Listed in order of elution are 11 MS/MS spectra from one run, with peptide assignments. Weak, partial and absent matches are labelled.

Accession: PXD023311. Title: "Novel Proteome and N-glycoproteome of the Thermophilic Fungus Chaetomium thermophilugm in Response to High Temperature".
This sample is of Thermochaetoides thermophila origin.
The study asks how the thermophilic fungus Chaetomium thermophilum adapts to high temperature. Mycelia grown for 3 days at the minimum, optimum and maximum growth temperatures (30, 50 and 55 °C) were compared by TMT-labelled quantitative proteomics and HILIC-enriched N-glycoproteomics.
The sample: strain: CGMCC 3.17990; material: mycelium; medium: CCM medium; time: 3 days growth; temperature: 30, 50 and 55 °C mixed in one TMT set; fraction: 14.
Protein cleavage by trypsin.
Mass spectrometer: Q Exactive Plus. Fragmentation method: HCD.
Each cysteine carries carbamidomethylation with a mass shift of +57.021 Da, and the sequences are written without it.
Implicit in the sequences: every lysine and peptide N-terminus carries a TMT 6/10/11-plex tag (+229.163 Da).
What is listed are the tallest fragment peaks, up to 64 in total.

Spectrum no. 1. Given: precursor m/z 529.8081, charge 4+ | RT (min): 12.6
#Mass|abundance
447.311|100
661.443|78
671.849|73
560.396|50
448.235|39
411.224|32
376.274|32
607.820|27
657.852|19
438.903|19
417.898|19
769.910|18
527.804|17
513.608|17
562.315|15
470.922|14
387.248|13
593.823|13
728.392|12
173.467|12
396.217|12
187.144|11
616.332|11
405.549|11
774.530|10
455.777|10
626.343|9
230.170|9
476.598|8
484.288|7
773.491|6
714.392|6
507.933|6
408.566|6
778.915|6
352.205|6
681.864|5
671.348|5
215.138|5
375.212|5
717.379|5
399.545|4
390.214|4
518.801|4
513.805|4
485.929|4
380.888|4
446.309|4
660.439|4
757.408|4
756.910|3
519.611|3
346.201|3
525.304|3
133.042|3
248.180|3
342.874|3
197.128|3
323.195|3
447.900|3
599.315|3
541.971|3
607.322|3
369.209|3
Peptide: AKDHGSCQITIAK
Confidence: 99%
Not ruled out: none
Theoretical neutral mass: 2115.2079 Da
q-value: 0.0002
Residues the ladder does not order: A1-D3
Fragment ions:
133.042 → C(cam) immonium
187.144 → IT-CO internal
197.128 → IT-H2O internal
215.138 → IT internal
230.170 → tag ion
323.195 → b5+++
352.205 → b6+++
376.274 → y1+
387.248 → b3++
405.549 → b7+++
447.311 → y2+
448.235 → b8+++
455.777 → b4++
484.288 → b5++
485.929 → b9+++
518.801 → b6-H2O++
519.611 → b10+++
525.304 → parent-H2O++++
527.804 → b6++
560.396 → y3+
607.820 → b7++
661.443 → y4+
671.849 → b8++
728.392 → b9++
769.910 → b10-H2O++
773.491 → b3+
774.530 → y5+
778.915 → b10++

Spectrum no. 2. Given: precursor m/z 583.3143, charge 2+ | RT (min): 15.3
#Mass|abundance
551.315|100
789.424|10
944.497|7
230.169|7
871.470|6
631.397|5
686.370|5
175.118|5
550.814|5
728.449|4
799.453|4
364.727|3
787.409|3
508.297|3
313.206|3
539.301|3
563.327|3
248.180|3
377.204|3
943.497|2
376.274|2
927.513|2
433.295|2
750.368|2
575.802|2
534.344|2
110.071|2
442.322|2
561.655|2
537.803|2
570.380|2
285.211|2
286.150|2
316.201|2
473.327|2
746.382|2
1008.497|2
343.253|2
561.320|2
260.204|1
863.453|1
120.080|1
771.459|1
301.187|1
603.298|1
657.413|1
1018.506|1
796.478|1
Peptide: M[Oxidation]PEFIQR
Confidence: 90%
Not ruled out: none
Theoretical neutral mass: 1164.6164 Da
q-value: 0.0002
Residues the ladder does not order: P2-E3
Fragment ions:
120.080 → F immonium
175.118 → y1+
230.169 → tag ion
286.150 → y2-NH3+
377.204 → b1+
539.301 → b3-CH4SO+
551.315 → parent-CH4SO++
563.327 → y4+
603.298 → b3+
686.370 → b4-CH4SO+
750.368 → b4+
789.424 → y6+
799.453 → b5-CH4SO+
863.453 → b5+
927.513 → b6-CH4SO+

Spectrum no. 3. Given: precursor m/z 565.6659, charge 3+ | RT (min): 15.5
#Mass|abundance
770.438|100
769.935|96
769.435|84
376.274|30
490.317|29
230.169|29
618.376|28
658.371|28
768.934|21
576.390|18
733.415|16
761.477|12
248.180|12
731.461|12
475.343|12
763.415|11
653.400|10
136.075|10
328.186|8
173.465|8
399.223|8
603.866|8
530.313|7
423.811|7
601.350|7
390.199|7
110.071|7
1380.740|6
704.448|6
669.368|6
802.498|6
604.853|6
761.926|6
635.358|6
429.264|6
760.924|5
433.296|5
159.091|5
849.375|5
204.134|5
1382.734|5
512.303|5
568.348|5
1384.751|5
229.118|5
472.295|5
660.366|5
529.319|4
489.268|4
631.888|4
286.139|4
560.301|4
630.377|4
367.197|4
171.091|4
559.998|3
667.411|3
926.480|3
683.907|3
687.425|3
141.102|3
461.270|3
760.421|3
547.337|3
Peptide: CVACELKK
Confidence: 90%
Not ruled out: none
Theoretical neutral mass: 1693.9828 Da
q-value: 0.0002
Residues the ladder does not order: C4-E5, L6-K7
Fragment ions:
230.169 → tag ion
376.274 → y1+
390.199 → b1+
423.811 → y3++
461.270 → a2+
489.268 → b2+
560.301 → b3+
568.348 → y5++
603.866 → y6++
653.400 → y7++
660.366 → b7++
849.375 → b5+

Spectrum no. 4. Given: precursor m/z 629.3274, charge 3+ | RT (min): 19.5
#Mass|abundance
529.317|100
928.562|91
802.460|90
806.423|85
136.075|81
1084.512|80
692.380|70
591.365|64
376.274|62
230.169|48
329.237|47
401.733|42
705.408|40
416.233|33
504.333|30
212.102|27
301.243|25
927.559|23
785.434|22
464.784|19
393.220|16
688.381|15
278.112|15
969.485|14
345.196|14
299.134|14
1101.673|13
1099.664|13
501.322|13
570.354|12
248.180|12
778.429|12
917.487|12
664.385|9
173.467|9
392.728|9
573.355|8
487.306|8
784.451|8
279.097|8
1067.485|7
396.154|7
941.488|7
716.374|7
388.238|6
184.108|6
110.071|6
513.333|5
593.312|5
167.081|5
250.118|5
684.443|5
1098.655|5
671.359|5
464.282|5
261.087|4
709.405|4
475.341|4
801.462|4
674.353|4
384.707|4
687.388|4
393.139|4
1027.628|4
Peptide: DALYNYDPNSQK
Confidence: 99%
Not ruled out: none
Theoretical neutral mass: 1884.9623 Da
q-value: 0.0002
Residues the ladder does not order: none
Fragment ions:
136.075 → Y immonium
184.108 → PN-CO internal
212.102 → PN internal
230.169 → tag ion
250.118 → YN-CO internal
278.112 → YN internal
279.097 → YD internal
299.134 → PNS internal
345.196 → b1+
376.274 → y1+
388.238 → a2+
392.728 → y5-H2O++
393.139 → NYD internal
393.220 → y5-NH3++
401.733 → y5++
416.233 → b2+
487.306 → y2-NH3+
501.322 → a3+
504.333 → y2+
529.317 → b3+
573.355 → y3-H2O+
591.365 → y3+
664.385 → a4+
688.381 → y4-NH3+
692.380 → b4+
705.408 → y4+
778.429 → a5+
784.451 → y5-H2O+
785.434 → y5-NH3+
802.460 → y5+
806.423 → b5+
917.487 → y6+
941.488 → a6+
969.485 → b6+
1067.485 → b7-NH3+
1084.512 → b7+

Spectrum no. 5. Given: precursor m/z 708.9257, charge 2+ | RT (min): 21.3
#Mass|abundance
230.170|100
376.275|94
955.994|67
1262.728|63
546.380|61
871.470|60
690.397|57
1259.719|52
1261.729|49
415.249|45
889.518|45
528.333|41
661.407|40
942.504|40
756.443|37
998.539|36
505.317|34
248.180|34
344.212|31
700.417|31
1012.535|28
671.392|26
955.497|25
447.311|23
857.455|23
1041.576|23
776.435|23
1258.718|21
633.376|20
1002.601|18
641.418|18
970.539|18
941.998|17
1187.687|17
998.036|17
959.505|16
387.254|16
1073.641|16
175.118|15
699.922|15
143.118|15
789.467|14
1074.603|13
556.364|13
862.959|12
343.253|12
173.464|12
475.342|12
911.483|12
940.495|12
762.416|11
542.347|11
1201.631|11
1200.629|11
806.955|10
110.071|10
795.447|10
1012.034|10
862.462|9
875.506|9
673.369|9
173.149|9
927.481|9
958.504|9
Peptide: LAQIEADAK
Confidence: 99%
Not ruled out: none
Theoretical neutral mass: 1415.8390 Da
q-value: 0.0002
Residues the ladder does not order: A2-Q3, A6-D7
Fragment ions:
230.170 → tag ion
343.253 → b1+
376.275 → y1+
447.311 → y2+
542.347 → b3+
633.376 → y4+
699.922 → parent-H2O++
700.417 → parent-NH3++
762.416 → y5+
875.506 → y6+
970.539 → b7+
1041.576 → b8+
1074.603 → y8+

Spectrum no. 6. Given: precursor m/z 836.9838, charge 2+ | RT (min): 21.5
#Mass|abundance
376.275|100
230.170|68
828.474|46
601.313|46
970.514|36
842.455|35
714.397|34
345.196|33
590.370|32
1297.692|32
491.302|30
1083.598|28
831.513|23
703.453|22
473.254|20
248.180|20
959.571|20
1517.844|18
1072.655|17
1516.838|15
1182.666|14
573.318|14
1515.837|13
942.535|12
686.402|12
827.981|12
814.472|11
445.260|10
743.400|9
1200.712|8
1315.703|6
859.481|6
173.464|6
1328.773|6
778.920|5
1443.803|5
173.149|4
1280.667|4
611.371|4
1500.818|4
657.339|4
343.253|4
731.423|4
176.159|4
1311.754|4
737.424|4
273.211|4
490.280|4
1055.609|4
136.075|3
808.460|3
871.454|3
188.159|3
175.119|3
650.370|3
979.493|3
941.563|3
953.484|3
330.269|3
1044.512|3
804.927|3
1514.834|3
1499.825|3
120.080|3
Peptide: DQQLQQIVDK
Confidence: 99%
Not ruled out: none
Theoretical neutral mass: 1671.9561 Da
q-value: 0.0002
Residues the ladder does not order: none
Fragment ions:
230.170 → tag ion
345.196 → b1+
376.275 → y1+
445.260 → a2+
473.254 → b2+
491.302 → y2+
573.318 → a3+
590.370 → y3+
601.313 → b3+
686.402 → a4+
703.453 → y4+
714.397 → b4+
827.981 → parent-H2O++
828.474 → parent-NH3++
831.513 → y5+
842.455 → b5+
941.563 → y6-H2O+
953.484 → b6-NH3+
959.571 → y6+
970.514 → b6+
1055.609 → a7+
1072.655 → y7+
1083.598 → b7+
1182.666 → b8+
1200.712 → y8+
1280.667 → b9-NH3+
1297.692 → b9+
1311.754 → y9-NH3+
1328.773 → y9+

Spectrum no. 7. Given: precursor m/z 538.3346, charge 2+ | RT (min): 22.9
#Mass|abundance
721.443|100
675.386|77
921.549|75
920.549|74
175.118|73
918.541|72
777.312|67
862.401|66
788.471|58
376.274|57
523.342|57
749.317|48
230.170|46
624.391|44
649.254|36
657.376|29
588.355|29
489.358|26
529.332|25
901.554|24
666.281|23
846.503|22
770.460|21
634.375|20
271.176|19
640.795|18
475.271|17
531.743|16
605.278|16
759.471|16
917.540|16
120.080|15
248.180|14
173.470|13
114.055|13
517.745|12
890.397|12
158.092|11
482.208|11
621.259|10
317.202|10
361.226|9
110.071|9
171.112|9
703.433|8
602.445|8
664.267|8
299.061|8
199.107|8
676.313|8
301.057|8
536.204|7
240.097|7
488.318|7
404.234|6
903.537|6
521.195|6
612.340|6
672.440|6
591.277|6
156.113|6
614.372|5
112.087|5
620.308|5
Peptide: SSALSLLR
Confidence: 99%
Not ruled out: none
Theoretical neutral mass: 1074.6600 Da
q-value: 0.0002
Residues the ladder does not order: none
Fragment ions:
112.087 → R-NH3 immonium
158.092 → y1-NH3+
175.118 → y1+
230.170 → tag ion
271.176 → y2-NH3+
317.202 → b1+
404.234 → b2+
475.271 → b3+
488.318 → y4+
529.332 → parent-H2O++
588.355 → b4+
657.376 → b5-H2O+
672.440 → y6+
675.386 → b5+
759.471 → y7+
770.460 → b6-H2O+
788.471 → b6+
901.554 → b7+

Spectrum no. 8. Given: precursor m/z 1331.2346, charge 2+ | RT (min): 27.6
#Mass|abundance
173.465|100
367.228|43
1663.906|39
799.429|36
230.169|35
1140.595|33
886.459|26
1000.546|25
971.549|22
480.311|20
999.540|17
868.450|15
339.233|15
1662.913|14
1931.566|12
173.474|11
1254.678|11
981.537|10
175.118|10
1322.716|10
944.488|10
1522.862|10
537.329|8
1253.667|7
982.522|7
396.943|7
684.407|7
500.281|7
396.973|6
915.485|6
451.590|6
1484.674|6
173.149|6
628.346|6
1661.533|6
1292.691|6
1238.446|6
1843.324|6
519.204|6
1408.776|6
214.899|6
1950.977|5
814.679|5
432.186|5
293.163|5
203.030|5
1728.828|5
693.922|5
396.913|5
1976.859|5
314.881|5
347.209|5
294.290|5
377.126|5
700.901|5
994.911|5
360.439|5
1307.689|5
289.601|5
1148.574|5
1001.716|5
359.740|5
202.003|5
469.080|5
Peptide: HLGFDSIPVNVIPVTQSQPVER
Confidence: 99%
Not ruled out: none
Theoretical neutral mass: 2660.4489 Da
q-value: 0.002
Residues the ladder does not order: P8-V11, P13-V14, T15-S17, P19-E21
Fragment ions:
175.118 → y1+
230.169 → tag ion
339.233 → a1+
367.228 → b1+
480.311 → b2+
500.281 → y4+
537.329 → b3+
628.346 → y5+
684.407 → b4+
799.429 → b5+
868.450 → b6-H2O+
886.459 → b6+
944.488 → y8+
971.549 → a7+
981.537 → b7-H2O+
999.540 → b7+
1140.595 → y10+
1253.667 → y11+
1254.678 → y11+ isotope
1292.691 → b10-NH3+
1322.716 → parent-NH3++
1408.776 → b11+
1662.913 → y15+

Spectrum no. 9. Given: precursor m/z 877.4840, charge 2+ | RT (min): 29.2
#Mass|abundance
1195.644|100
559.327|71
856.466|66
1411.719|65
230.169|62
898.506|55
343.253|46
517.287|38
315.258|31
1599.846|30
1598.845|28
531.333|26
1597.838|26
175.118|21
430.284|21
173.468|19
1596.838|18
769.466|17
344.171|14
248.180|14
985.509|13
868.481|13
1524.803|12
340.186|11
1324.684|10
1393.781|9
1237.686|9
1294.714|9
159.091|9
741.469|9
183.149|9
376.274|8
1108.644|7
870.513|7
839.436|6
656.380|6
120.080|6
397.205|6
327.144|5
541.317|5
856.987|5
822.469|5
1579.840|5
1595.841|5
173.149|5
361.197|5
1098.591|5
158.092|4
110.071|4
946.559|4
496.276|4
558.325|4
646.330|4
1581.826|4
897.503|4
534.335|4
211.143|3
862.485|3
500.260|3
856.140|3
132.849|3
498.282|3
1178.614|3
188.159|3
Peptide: ISEPIEPIEGVWR
Confidence: 99%
Not ruled out: none
Theoretical neutral mass: 1752.9613 Da
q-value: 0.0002
Residues the ladder does not order: P7-I8
Fragment ions:
158.092 → y1-NH3+
159.091 → W immonium
175.118 → y1+
183.149 → PI-CO internal
211.143 → PI internal
230.169 → tag ion
315.258 → a1+
340.186 → EPI internal
343.253 → b1+
344.171 → y2-NH3+
361.197 → y2+
397.205 → PIEG internal
430.284 → b2+
496.276 → PIEGV internal
500.260 → y4-NH3+
517.287 → y4+
531.333 → a3+
541.317 → b3-H2O+
559.327 → b3+
646.330 → y5+
656.380 → b4+
741.469 → a5+
769.466 → b5+
839.436 → y7-NH3+
856.466 → y7+
868.481 → parent-H2O++
870.513 → a6+
898.506 → b6+
985.509 → y8+
1098.591 → y9+
1108.644 → b8+
1178.614 → y10-NH3+
1195.644 → y10+
1237.686 → b9+
1294.714 → b10+
1324.684 → y11+
1393.781 → b11+
1411.719 → y12+
1579.840 → b12+

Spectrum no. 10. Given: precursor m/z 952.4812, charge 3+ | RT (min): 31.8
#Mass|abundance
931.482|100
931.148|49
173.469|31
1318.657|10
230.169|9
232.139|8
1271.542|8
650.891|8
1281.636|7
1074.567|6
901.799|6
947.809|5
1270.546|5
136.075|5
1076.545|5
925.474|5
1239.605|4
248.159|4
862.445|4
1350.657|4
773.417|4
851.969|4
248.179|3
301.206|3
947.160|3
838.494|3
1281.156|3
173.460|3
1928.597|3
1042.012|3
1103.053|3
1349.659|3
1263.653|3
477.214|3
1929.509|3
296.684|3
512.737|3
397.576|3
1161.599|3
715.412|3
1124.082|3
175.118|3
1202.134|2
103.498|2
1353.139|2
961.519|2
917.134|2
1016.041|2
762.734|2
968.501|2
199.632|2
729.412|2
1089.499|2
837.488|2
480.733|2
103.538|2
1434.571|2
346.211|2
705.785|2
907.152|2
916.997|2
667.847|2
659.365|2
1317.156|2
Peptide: M[Oxidation]MTSEQAEAAMEGLKGEIIEGR
Confidence: 65%
Not ruled out: MM[Oxidation]TSEQAEAAMEGLKGEIIEGR (prob. 25%)
The site of the modification is ambiguous.
Fragment ions (first sequence):
175.118 → y1+
230.169 → tag ion
232.139 → y2+
650.891 → y10++
715.412 → y11++
773.417 → y7+
851.969 → y14++
931.148 → parent-CH4SO+++
931.482 → parent-CH4SO+++ isotope
1016.041 → y17++
1042.012 → b15++
1089.499 → b8-CH4SO+
1124.082 → y19++
1239.605 → b19-NH3++

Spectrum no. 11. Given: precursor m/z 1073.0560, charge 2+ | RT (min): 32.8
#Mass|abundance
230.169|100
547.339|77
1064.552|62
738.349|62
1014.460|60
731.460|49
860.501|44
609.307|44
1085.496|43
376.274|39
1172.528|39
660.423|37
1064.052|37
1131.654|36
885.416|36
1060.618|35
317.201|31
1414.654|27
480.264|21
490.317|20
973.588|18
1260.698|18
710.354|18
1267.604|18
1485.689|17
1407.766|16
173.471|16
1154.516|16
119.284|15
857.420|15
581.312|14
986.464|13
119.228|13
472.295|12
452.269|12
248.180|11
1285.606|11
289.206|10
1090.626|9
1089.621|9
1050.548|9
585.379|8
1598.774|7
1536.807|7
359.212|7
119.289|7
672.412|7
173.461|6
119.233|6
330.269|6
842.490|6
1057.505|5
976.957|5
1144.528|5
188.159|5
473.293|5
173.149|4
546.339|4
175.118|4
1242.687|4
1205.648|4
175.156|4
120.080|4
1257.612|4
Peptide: SYEEFEASIEALGNK
Confidence: 99%
Not ruled out: none
Theoretical neutral mass: 2144.1043 Da
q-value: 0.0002
Residues the ladder does not order: none
Fragment ions:
120.080 → F immonium
230.169 → tag ion
289.206 → a1+
317.201 → b1+
376.274 → y1+
452.269 → a2+
473.293 → y2-NH3+
480.264 → b2+
490.317 → y2+
547.339 → y3+
581.312 → a3+
609.307 → b3+
660.423 → y4+
710.354 → a4+
731.460 → y5+
738.349 → b4+
842.490 → y6-H2O+
857.420 → a5+
860.501 → y6+
885.416 → b5+
973.588 → y7+
986.464 → a6+
1014.460 → b6+
1057.505 → a7+
1060.618 → y8+
1064.052 → parent-H2O++
1064.552 → parent-NH3++
1085.496 → b7+
1131.654 → y9+
1144.528 → a8+
1154.516 → b8-H2O+
1172.528 → b8+
1242.687 → y10-H2O+
1257.612 → a9+
1260.698 → y10+
1267.604 → b9-H2O+
1285.606 → b9+
1407.766 → y11+
1414.654 → b10+
1485.689 → b11+
1536.807 → y12+
1598.774 → b12+